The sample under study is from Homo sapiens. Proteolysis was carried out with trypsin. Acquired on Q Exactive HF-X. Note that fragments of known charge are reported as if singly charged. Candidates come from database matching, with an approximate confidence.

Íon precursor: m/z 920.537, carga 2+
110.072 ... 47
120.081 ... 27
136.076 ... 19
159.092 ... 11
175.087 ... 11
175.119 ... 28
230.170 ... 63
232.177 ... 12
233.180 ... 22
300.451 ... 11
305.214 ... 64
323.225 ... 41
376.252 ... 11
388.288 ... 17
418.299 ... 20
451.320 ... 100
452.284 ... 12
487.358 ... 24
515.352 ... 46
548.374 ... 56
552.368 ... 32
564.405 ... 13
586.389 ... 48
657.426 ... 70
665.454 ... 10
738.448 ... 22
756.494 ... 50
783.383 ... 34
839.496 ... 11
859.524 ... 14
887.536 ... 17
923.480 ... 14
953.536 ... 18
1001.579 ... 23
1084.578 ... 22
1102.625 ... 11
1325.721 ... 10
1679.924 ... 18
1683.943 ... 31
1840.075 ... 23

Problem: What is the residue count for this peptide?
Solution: Residue count: 11.

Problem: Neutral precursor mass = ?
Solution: Result 1839.059 Da; calc: (m/z − 1.00728) × 2.

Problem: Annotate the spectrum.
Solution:
ion	m/z
W immonium	159.092
cleaved tag	305.214
y1	451.320
a2	487.358
b2	515.352
y2	552.368
b3	586.389
b4	657.426
y3	738.448
b5	756.494
y4	839.496
b6	887.536
y5	953.536
b7	1001.579
y6	1084.578
b8	1102.625
y9	1325.721
prec	1840.075

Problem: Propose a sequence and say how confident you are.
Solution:
1) (tmtpro)-PIAAVMNTWTK(tmtpro) [0.99]

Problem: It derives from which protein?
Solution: Puromycin-sensitive aminopeptidase (NPEPPS, P55786), residues 489 to 499.

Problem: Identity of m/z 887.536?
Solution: For m/z 887.536, the assignment is b6: the first 6 residues (PIAAVM), charge 1+.